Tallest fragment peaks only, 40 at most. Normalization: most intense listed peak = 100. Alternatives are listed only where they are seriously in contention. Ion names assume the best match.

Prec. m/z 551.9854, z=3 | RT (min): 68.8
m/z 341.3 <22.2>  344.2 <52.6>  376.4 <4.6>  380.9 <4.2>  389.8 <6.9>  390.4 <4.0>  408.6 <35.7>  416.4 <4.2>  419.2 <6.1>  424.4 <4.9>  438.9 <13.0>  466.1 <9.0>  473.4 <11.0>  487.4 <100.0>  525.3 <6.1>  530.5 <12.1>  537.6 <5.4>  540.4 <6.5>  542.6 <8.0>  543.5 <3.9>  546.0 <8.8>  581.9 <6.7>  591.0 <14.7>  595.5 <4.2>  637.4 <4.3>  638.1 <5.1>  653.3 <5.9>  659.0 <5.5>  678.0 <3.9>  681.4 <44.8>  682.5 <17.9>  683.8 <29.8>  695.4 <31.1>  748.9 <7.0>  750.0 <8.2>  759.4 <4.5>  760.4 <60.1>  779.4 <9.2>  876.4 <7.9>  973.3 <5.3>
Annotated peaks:
595.5: y5
779.4: y7
390.4: y7++
876.4: y8
438.9: y8++
487.4: y9++
681.4: b3
341.3: b3++
389.8: b4++
530.5: b7++
683.8: b10++
760.4: b4-H2O
525.3: a2
653.3: a3
546.0: p-H2O+++
682.5: b3 isotope
Proposed sequence: (+229.16)-WHQPPPSPLPLR (0.99)
Modifications: a TMT 6/10/11-plex tag on the N-terminus; Monoisotopic mass: 1652.9354 Da; Error: -0.6 ppm; Intensity explained: 58%; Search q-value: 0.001; Protein match: Male-specific lethal 1 homolog (MSL1, Q68DK7); Species: Homo sapiens; Neutral mass: 1652.934 Da

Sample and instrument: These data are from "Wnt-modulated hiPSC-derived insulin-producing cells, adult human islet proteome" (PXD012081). The sample was prepared from Homo sapiens. The sample: run type: fraction series; material: hiPSC-derived pancreatic endocrine cells and adult pancreatic islets (mixed in TMT pool); extract: basic pH reversed-phase peptide fraction. The digesting enzyme was trypsin. Spectra were recorded on Orbitrap Fusion using CID fragmentation. Fragment masses are of low resolution, good to about 0.5 m/z.